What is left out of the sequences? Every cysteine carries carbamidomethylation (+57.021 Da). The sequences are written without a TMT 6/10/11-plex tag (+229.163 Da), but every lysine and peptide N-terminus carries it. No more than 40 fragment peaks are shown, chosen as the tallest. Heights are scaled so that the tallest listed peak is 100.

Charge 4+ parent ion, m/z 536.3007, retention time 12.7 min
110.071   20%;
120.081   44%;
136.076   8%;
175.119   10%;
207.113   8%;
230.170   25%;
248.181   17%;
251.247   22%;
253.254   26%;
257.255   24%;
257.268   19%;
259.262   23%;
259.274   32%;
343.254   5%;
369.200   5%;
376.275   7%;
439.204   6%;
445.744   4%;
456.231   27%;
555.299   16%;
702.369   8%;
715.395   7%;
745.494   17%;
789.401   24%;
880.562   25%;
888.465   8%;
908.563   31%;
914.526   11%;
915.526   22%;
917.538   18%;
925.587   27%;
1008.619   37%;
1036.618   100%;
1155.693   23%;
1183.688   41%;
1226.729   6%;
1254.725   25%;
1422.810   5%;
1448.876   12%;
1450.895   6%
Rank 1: KGTYQFAVSFVSGHR
How sure: confident, 99%
Bonds covered: 11 of 14
Residues the ladder does not order: K1-T3, G13-H14
Assignments:
110.071   20% imm H;
120.081   44% imm F;
136.076   8% imm Y;
175.119   10% y1;
207.113   8% none;
230.170   25% intact tag;
248.181   17% none;
251.247   22% none;
253.254   26% none;
257.255   24% none;
257.268   19% none;
259.262   23% none;
259.274   32% none;
343.254   5% none;
369.200   5% y3;
376.275   7% none;
439.204   6% y4-17;
445.744   4% none;
456.231   27% y4;
555.299   16% y5;
702.369   8% y6;
715.395   7% none;
745.494   17% b3;
789.401   24% y7;
880.562   25% a4;
888.465   8% y8;
908.563   31% b4;
914.526   11% none;
915.526   22% none;
917.538   18% none;
925.587   27% none;
1008.619   37% a5;
1036.618   100% b5;
1155.693   23% a6;
1183.688   41% b6;
1226.729   6% a7;
1254.725   25% b7;
1422.810   5% b9-18;
1448.876   12% none;
1450.895   6% none

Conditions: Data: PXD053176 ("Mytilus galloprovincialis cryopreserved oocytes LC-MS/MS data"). The sample was obtained from Mytilus galloprovincialis. Sample details: material: oocytes; multiplexed conditions: seawater control, DMSO 1.5 M, ethylene glycol 1.5 M, each cryoprotectant with flash freezing or monitored slow freezing; fraction: 8. Protein digestion was performed with trypsin. The measurements were made on LTQ Orbitrap Elite.